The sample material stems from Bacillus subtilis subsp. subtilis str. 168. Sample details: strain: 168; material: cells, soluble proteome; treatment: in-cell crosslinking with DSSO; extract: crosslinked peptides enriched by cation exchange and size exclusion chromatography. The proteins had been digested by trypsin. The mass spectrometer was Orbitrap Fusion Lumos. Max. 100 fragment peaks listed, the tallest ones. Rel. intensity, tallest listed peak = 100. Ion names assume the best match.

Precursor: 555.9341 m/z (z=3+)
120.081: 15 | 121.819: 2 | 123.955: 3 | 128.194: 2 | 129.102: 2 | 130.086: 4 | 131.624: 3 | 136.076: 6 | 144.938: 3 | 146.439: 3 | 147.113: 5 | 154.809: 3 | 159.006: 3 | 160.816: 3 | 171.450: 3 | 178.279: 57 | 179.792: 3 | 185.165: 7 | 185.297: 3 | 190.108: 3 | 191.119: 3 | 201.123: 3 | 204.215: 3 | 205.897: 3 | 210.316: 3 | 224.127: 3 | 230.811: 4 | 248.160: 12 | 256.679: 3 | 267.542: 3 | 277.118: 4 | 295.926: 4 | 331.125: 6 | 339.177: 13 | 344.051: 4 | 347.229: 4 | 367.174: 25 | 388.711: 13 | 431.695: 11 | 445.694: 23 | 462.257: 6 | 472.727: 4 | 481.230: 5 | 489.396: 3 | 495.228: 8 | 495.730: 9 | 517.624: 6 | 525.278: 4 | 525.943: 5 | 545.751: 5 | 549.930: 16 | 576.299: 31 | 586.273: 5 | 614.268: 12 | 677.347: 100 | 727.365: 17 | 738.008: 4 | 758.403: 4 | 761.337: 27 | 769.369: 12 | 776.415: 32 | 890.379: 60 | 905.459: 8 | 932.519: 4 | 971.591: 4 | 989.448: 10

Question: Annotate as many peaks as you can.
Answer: 147.113 [y1] | 248.160 [y2] | 347.229 [y3] | 462.257 [y4] | 576.299 [y5] | 677.347 [y6] | 339.177 [y6++] | 776.415 [y7] | 388.711 [y7++] | 905.459 [y8] | 769.369 [y14++] | 614.268 [b7] | 761.337 [b8] | 890.379 [b9] | 445.694 [b9++] | 989.448 [b10] | 495.228 [b10++] | 545.751 [b11++] | 129.102 [y1-H2O] | 130.086 [y1-NH3] | 758.403 [y7-H2O] | 586.273 [a7] | 549.930 [p-H2O+++] | 201.123 [int. VT] | 277.118 [int. FE] | 331.125 [int. TND] | 120.081 [imm. F] | 136.076 [imm. Y] | 495.730 [b10++ iso1]

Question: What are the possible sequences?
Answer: GAGAHGYFEVTNDVTK
Probability correct: 0.99
Lower-ranked matches: none in contention